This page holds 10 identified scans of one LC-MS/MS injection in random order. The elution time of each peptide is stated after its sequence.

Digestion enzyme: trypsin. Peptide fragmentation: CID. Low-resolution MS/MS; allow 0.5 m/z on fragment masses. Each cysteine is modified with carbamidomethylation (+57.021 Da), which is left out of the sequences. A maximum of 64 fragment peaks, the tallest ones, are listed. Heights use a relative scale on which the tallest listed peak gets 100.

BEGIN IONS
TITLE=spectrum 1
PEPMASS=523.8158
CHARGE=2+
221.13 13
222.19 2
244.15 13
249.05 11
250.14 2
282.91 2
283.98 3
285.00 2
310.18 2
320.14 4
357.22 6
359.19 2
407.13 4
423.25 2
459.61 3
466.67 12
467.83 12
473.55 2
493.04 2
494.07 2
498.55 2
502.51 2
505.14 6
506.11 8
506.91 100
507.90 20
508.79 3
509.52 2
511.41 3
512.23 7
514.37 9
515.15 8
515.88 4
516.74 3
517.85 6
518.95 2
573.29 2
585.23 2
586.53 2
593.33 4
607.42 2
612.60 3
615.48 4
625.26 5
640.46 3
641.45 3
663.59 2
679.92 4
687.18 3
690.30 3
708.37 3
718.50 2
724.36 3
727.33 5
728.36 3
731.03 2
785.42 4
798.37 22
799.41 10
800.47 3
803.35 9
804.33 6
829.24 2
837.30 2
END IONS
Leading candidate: TFASGILIPK
Match probability: 0.99
Explained peaks:
ion	m/z
y2	244.15
y3	357.22
y6	640.46
y7	727.33
y8	798.37
b2	249.05
b3	320.14
b4	407.13
b7	690.30
b8	803.35
b8-H2O	785.42
a2	221.13
y7 M+1	728.36
y8 M+1	799.41
b8 M+1	804.33
RT (min): 52.3

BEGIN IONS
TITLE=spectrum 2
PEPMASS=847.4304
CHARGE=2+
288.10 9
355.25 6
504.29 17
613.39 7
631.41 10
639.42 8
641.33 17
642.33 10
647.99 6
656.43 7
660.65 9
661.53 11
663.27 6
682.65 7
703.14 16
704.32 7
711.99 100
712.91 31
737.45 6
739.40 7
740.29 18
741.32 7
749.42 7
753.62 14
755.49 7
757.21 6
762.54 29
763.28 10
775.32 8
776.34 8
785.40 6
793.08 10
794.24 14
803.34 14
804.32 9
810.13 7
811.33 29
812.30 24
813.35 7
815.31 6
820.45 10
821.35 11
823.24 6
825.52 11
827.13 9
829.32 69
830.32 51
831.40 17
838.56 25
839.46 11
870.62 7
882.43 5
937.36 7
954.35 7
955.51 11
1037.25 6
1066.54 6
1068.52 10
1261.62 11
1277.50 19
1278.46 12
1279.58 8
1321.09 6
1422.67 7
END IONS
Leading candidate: VATPEQAQEVHSELR
Match probability: 0.99
Explained peaks:
ion	m/z
y2	288.10
y4	504.29
y5	641.33
y6	740.29
y9	1068.52
y11 2+	663.27
y12	1422.67
y12 2+	711.99
y13 2+	762.54
b8	825.52
b9	954.35
b12	1277.50
b12 2+	639.42
y13-H2O 2+	753.62
b9-NH3	937.36
precursor-H2O 2+	838.56
y6 M+1	741.32
b12 M+1	1278.46
RT (min): 29.6

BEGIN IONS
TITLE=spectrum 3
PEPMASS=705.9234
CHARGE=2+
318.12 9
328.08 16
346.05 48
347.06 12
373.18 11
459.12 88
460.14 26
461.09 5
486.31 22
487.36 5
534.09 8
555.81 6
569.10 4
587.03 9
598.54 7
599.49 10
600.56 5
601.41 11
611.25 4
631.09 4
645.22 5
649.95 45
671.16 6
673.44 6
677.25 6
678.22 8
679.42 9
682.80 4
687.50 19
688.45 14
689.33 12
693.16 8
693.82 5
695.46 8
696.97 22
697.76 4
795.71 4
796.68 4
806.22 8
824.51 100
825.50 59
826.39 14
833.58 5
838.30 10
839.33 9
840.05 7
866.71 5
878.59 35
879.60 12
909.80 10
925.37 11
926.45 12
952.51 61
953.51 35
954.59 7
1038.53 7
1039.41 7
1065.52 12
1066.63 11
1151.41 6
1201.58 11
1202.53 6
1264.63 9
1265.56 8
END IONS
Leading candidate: [+42.0106]-ATMLQPQIILLK
Match probability: 0.99
Explained peaks:
ion	m/z
y3	373.18
y4	486.31
y5	599.49
y7	824.51
y8	952.51
y9	1065.52
b3	346.05
b4	459.12
b8	925.37
b9	1038.53
b10	1151.41
b11	1264.63
b3-H2O	328.08
b5-H2O	569.10
a3	318.12
precursor-H2O 2+	696.97
b4 M+1	460.14
y4 M+1	487.36
y5 M+1	600.56
y7 M+1	825.50
y8 M+1	953.51
b11 M+1	1265.56
RT (min): 85.1

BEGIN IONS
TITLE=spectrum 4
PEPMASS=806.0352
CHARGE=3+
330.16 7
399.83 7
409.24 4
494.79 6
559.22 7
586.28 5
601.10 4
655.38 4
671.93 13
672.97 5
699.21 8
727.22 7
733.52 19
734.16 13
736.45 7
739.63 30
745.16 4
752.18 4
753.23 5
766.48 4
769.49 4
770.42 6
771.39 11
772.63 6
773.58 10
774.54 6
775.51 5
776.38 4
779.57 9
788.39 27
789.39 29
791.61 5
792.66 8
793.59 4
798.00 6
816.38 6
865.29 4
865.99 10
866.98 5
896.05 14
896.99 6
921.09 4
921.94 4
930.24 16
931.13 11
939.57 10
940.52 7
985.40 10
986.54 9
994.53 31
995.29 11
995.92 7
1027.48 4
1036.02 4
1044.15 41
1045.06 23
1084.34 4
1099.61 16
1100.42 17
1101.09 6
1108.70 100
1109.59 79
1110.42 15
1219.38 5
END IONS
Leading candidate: TVEVEEEEEPKEGDEKPEGEK
Match probability: 0.99
Explained peaks:
ion	m/z
y9 2+	494.79
y12 2+	671.93
y13 2+	736.45
y16 2+	930.24
y17 2+	994.53
y18 2+	1044.15
y19 2+	1108.70
y19 3+	739.63
b3	330.16
b10 2+	586.28
y17-H2O 2+	985.40
a7	788.39
y19-H2O 2+ or y10-H2O	1099.61
y10-NH3 or y19-NH3 2+	1100.42
RT (min): 24.2

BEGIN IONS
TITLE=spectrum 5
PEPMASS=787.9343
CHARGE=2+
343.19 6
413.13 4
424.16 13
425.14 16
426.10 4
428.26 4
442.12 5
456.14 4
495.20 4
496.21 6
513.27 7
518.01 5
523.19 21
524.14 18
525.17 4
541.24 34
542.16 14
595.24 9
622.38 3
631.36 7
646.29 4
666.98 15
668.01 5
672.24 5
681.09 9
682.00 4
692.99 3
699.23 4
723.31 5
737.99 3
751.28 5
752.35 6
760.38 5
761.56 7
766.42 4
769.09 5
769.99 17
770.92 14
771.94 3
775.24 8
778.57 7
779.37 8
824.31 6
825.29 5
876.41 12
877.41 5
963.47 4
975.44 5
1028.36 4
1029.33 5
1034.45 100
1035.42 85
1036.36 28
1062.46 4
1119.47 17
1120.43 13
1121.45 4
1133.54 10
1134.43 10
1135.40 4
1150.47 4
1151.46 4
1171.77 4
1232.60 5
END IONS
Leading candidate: ELAQVPLTQGIYSR
Match probability: 0.99
Explained peaks:
ion	m/z
y5	595.24
y7	824.31
y9	1034.45
y10	1133.54
y11 2+	631.36
y12 2+	666.98
b4	442.12
b5	541.24
b7	751.28
b11	1150.47
b4-H2O	424.16
b5-H2O	523.19
b9-NH3	963.47
a5	513.27
y3 or b4-NH3	425.14
b5 M+1	542.16
RT (min): 54.2

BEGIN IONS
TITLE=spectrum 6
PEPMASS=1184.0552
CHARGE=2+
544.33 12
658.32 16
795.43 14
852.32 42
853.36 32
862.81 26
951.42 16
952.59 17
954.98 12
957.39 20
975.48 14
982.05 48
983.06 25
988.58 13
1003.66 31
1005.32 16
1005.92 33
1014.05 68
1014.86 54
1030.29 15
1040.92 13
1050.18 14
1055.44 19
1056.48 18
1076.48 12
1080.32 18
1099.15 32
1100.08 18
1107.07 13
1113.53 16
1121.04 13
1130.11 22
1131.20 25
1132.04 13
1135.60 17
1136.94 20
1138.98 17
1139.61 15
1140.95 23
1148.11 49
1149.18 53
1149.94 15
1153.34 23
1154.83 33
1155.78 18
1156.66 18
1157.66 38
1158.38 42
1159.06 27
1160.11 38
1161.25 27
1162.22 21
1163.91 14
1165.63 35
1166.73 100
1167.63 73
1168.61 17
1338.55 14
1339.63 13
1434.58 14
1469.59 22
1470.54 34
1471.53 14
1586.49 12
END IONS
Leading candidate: AVGLPTEDDMGNSEVGHNALGAGR
Match probability: 0.99
Explained peaks:
ion	m/z
y6	544.33
y7	658.32
y8	795.43
y9	852.32
y10	951.42
y11	1080.32
y12	1167.63
y14	1338.55
y15	1469.59
y20 2+	1014.05
y22 2+	1099.15
y12 M+1	1168.61
y14 M+1	1339.63
RT (min): 46.5

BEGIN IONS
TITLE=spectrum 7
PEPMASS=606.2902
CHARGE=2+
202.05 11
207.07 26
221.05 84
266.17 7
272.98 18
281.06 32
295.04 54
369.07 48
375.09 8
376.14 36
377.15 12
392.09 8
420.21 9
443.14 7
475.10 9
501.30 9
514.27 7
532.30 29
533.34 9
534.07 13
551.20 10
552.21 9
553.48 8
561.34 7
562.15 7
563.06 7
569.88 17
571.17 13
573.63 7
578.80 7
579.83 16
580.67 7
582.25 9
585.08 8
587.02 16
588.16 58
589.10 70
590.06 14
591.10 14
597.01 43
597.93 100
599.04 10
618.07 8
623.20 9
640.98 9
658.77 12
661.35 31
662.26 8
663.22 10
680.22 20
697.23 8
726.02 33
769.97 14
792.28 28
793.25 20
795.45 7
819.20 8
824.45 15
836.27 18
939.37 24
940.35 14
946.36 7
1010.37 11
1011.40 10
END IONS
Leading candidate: SNAFMEGVTQK
Match probability: 0.99
Explained peaks:
ion	m/z
y3	376.14
y4	475.10
y5	532.30
y6	661.35
y7	792.28
y8	939.37
y9	1010.37
b2	202.05
b3	272.98
b4	420.21
b5	551.20
b6	680.22
b8	836.27
y5-H2O	514.27
b5-NH3	534.07
b6-NH3	663.22
b8-NH3	819.20
a4	392.09
precursor-H2O 2+	597.01
y3 M+1	377.15
y5 M+1	533.34
y6 M+1	662.26
y8 M+1	940.35
RT (min): 34.3

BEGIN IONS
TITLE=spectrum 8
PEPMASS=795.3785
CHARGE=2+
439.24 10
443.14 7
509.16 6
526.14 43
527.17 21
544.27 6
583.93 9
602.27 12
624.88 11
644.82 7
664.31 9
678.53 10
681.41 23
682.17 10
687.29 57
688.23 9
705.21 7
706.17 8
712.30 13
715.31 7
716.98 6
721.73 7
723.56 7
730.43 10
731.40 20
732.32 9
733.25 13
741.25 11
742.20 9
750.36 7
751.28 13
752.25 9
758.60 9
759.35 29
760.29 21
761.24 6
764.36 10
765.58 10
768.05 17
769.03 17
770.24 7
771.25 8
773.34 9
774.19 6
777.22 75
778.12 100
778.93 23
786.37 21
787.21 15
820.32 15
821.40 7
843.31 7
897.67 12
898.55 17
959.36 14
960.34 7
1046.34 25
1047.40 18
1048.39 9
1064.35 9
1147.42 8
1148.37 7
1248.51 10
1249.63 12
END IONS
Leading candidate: VEITTSCSSVSYTR
Match probability: 0.99
Explained peaks:
ion	m/z
y3	439.24
y4	526.14
y6	712.30
y8	959.36
y9	1046.34
y10	1147.42
y11	1248.51
y11 2+	624.88
y12 2+	681.41
b4	443.14
b5	544.27
b10	1064.35
y4-NH3	509.16
b7-H2O	773.34
precursor-H2O 2+	786.37
y8 M+1	960.34
y9 M+1	1047.40
y10 M+1	1148.37
RT (min): 35.4

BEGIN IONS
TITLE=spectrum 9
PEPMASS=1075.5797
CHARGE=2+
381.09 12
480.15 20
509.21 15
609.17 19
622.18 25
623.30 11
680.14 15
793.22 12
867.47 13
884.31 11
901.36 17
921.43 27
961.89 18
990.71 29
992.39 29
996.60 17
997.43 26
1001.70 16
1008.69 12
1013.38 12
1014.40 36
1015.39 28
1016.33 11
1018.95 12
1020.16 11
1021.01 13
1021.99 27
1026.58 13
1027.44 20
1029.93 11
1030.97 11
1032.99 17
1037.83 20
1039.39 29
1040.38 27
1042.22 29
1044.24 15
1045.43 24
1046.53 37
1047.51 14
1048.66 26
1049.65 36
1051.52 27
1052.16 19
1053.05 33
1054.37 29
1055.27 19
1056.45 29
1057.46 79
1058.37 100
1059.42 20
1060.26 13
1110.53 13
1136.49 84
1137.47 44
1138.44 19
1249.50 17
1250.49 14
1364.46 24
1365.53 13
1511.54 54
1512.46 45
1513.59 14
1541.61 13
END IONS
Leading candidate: GILAGNIFDLGSAQLAEVFSK
Match probability: 0.99
Explained peaks:
ion	m/z
y3	381.09
y4	480.15
y5	609.17
y6	680.14
y7	793.22
y8	921.43
y9	992.39
y11	1136.49
y12	1249.50
y13	1364.46
y14	1511.54
b9	901.36
b10	1014.40
b16	1541.61
b6-NH3	509.21
b7-NH3	622.18
b9-NH3	884.31
b10-NH3	997.43
b11-NH3	1054.37
b7-NH3 M+1	623.30
b10 M+1	1015.39
b11-NH3 M+1	1055.27
y11 M+1	1137.47
y12 M+1	1250.49
y13 M+1	1365.53
y14 M+1	1512.46
RT (min): 94.3

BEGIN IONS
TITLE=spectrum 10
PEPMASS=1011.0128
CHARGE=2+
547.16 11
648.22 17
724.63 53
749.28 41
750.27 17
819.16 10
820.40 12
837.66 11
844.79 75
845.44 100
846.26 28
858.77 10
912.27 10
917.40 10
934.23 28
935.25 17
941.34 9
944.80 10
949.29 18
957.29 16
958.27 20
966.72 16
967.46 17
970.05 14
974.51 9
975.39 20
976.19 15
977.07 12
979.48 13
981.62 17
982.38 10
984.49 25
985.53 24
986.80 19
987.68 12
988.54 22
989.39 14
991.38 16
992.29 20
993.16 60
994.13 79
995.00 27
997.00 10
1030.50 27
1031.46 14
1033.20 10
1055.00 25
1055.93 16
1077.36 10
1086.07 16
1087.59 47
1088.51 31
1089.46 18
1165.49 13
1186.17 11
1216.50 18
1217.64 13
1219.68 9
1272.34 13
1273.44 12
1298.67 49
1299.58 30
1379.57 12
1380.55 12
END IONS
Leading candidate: VVDAQEYEGPLATTSSVVR
Match probability: 0.99
Explained peaks:
ion	m/z
y5	547.16
y6	648.22
y7	749.28
y8	820.40
y10	1030.50
y11	1087.59
y12	1216.50
y13	1379.57
b8	934.23
b9	991.38
b12	1272.34
b8-NH3	917.40
y7 M+1	750.27
b8 M+1	935.25
y10 M+1	1031.46
y11 M+1	1088.51
y12 M+1	1217.64
b12 M+1	1273.44
y13 M+1	1380.55
RT (min): 53.8